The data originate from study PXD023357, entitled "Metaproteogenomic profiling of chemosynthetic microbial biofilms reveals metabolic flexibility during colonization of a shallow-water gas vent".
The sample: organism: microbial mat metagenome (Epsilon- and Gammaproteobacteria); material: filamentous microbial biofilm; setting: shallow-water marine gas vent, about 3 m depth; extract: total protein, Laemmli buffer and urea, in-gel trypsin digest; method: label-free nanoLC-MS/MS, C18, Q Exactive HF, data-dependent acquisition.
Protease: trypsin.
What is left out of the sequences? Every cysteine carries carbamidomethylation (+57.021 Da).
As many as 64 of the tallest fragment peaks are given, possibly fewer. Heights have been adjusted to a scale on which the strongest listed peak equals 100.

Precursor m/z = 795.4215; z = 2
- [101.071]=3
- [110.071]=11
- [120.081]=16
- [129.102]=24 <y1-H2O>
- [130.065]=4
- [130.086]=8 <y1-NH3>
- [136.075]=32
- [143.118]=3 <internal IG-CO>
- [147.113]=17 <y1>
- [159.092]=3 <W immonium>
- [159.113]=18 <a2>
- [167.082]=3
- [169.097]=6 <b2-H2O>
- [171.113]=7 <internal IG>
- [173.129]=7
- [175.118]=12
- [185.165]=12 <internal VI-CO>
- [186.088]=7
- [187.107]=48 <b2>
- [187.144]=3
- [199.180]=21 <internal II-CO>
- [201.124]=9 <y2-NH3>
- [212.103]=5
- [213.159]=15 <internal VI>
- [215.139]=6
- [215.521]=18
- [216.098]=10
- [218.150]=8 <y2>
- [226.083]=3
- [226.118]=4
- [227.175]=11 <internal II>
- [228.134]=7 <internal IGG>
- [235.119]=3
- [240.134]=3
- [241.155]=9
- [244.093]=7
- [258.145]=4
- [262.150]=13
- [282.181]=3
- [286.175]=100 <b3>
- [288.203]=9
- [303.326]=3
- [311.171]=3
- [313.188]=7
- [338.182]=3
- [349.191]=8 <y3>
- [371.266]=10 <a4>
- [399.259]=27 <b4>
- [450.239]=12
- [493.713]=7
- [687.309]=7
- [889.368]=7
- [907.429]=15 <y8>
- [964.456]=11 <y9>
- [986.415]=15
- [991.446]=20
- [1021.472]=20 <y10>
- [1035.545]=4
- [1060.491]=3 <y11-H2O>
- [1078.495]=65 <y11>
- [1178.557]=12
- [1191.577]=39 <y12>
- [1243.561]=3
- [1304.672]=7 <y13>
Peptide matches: {"SVVIIGGGW[Oxidation]GGLT[Formyl]MAK": 0.75, "SVVIIGGGWGGLT[Formyl]M[Oxidation]AK": 0.15}
The site of the modification is ambiguous.
Neutral mass: 1588.828 Da